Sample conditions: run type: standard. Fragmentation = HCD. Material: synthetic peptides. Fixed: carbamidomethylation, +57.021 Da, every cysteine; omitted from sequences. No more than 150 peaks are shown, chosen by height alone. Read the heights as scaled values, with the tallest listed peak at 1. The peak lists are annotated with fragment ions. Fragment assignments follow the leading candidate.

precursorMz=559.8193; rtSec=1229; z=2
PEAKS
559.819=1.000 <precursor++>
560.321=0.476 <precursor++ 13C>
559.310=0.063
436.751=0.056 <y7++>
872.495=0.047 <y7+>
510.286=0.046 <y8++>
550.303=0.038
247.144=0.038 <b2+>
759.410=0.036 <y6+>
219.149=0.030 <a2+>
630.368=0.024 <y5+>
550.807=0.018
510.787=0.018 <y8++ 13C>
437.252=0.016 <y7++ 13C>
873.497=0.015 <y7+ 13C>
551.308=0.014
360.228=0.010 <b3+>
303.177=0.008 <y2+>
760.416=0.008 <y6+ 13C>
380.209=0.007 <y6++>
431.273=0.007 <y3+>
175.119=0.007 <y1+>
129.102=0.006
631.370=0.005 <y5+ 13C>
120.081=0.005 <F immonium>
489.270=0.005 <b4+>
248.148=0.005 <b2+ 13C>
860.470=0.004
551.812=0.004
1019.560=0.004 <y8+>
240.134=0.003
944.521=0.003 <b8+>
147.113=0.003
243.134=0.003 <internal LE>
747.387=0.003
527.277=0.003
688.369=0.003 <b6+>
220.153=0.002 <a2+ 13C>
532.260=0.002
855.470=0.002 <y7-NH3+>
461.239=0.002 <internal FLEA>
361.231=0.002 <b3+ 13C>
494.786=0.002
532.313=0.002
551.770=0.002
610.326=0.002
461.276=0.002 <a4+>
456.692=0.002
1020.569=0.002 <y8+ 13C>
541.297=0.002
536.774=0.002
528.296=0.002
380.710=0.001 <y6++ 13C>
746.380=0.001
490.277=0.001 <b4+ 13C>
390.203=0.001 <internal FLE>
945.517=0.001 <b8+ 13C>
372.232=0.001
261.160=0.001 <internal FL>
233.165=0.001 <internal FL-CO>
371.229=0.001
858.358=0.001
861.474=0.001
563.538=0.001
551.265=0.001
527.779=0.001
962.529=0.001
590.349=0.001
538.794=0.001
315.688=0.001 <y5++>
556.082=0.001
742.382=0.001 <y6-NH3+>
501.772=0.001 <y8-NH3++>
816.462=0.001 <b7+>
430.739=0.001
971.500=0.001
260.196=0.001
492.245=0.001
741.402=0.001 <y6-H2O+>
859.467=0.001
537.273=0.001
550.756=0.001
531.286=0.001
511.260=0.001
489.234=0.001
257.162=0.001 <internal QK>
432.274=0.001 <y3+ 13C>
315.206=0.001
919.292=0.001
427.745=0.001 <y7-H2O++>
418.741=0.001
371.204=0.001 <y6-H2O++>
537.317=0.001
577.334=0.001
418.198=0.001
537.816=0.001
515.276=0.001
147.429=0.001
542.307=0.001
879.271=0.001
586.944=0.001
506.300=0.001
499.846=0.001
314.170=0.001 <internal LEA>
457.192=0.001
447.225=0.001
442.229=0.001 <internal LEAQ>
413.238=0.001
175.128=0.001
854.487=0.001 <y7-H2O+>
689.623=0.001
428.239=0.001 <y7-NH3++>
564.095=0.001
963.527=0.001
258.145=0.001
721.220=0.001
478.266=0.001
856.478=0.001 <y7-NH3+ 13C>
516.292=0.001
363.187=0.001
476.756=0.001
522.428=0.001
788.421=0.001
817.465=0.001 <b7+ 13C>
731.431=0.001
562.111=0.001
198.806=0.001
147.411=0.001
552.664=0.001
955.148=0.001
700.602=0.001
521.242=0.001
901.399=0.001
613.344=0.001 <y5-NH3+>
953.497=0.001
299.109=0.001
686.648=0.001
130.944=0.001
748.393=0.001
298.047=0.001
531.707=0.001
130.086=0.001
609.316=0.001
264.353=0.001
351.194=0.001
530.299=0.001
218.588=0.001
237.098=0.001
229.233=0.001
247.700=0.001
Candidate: VFLEAQKQR, near certain
PTMs: none | Elemental formula: C50H83N15O14 | Theoretical neutral mass: 1117.6244 Da | Bonds covered: 7 of 8 | Observed mass: 1117.624 Da
Further peaks fit a co-eluting peptide: EKLHVFSEK, charge 2, m/z 558.81; its peaks: y1+ 147.113, b2+ 258.145, y3+ 363.187, b3+ 371.229, y6+ 746.380, y7+ 859.467